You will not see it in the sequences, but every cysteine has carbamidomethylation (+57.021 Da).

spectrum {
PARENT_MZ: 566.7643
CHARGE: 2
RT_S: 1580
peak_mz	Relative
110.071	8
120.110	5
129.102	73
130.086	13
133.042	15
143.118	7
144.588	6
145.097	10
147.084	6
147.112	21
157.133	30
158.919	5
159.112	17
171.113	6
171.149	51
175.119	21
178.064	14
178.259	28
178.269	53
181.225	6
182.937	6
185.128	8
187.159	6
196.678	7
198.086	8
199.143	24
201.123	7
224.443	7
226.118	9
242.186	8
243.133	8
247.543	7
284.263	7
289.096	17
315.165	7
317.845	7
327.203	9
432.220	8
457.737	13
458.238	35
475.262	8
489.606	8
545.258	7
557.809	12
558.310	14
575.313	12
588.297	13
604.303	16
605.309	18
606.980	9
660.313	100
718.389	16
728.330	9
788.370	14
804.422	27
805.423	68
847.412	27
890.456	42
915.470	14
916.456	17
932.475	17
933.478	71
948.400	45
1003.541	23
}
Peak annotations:
m/z 175.119: y1 +R
m/z 432.220: y3 +QE
m/z 660.313: y5 +PM
m/z 788.370: y6 +Q
m/z 948.400: y7 +C
m/z 185.128: b2 +AL
m/z 157.133: a2
m/z 133.042: immonium C(cam)
Putative IDs: {"ALCQPMQER": 0.99}
Molecular formula: C45H77N15O15S2
Mass error: -2.2 ppm
Intensity explained: 20%
Cleavages seen: 5 of 8
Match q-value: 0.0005
Source protein: Spectrin beta chain (SPTBN2, A0A096MRI4)
Position in protein: 1472-1480
Measured neutral mass: 1131.514 Da
Residues the ladder does not order: A1-L2, P5-M6, Q7-E8
Further peaks fit a co-eluting peptide: VVQSLEQTAR/2 at m/z 565.81, with b2 199.143, b3 327.203, y4 475.262, y5 604.303, y7 804.422, y8 932.475

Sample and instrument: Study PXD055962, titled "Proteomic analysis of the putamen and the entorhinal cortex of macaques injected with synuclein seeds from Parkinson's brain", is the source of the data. Putamen and entorhinal cortex patches lysed in RIPA; 5 µg protein short SDS-PAGE, in-gel trypsin digestion, peptide extraction; label-free LC-MS/MS on Orbitrap Fusion Lumos. Recorded for this sample: organism: Papio (baboon). Proteins were digested with trypsin. Fragment spectra were generated by HCD and measured on Orbitrap Fusion Lumos.